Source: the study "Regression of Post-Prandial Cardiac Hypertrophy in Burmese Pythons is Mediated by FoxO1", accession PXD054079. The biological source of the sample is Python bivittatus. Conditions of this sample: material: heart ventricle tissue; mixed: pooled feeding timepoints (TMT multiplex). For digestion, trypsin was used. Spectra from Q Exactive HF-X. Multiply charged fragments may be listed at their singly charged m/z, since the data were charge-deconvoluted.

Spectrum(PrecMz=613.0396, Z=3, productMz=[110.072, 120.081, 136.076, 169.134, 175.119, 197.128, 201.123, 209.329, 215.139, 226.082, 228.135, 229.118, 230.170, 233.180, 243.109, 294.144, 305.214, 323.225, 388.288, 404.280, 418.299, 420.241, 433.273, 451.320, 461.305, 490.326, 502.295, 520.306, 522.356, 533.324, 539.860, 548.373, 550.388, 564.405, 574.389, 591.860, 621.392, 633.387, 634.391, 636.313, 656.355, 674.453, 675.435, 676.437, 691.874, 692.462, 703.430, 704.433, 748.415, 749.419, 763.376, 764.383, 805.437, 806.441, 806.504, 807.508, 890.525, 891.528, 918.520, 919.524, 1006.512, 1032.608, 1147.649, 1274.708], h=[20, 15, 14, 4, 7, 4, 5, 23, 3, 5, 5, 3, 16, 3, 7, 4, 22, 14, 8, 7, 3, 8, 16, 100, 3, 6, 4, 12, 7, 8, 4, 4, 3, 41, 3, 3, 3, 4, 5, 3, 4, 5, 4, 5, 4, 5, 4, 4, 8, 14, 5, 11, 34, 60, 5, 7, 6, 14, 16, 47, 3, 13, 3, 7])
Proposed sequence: (+304.21)-QSLDGLLNQLK(+304.21), 0.99
Chemical formula: C69[13C]14H143N17[15N]4O24; Share of listed intensity explained: 40%; Bonds covered: 10 of 10; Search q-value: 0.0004; Taxon: Python bivittatus; Residues the ladder does not order: none
Peak annotations:
305.214 → intact tag
433.273 → b1
451.320 → y1
502.295 → b2-H2O
520.306 → b2
564.405 → y2
633.387 → b3
674.453 → y3-H2O
675.435 → y3-NH3
692.462 → y3
748.415 → b4
805.437 → b5
806.504 → y4
890.525 → a6
918.520 → b6